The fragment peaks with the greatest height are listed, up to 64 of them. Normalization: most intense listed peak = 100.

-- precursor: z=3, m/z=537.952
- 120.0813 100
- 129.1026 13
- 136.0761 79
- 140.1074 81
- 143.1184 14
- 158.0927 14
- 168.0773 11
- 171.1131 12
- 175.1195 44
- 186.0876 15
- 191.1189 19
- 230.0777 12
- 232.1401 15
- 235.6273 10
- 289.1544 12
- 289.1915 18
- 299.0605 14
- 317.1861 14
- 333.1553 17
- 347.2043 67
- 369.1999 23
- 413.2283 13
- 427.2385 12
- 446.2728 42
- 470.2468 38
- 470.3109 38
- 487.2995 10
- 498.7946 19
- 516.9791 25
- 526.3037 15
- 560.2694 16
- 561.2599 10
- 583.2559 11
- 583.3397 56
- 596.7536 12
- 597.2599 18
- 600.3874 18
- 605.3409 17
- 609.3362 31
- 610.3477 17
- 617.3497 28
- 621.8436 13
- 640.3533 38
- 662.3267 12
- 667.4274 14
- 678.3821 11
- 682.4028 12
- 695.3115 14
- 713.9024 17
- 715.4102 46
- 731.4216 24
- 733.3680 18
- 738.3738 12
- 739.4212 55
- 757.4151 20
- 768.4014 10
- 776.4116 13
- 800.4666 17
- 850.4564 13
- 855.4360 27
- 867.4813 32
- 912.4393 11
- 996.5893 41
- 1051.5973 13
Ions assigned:
175.1195 y1
232.1401 y2
369.1999 y3
470.2468 y4
235.6273 y4++
583.3397 y5
682.4028 y6
739.4212 y7
867.4813 y8
1051.5973 y9
526.3037 y9++
640.3533 y11++
427.2385 y11+++
186.0876 b2
333.1553 b3
850.4564 y8-NH3
168.0773 b2-H2O
912.4393 b8-H2O
158.0927 a2
120.0813 imm. F
Peptide candidates:
  QGFPMK(prop)QGVLTHGR | probable
Mods: propionylation on K6 | Chemical formula: C71H114N22O19S | Intensity explained: 35% | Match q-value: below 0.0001 | Protein match: Small ribosomal subunit protein eS6 (RPS6, P62753) | Residues: 59-72 | Precursor neutral mass: 1610.834 Da | Residues the ladder does not order: Q1-G2, P4-M5

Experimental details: The sample was obtained from Homo sapiens. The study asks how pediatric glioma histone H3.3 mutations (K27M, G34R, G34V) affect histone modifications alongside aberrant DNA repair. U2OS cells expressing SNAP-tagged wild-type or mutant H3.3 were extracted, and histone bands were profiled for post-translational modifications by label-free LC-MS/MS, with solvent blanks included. Digestion enzyme: trypsin. MS2 spectra: HCD, acquired on Q Exactive HF.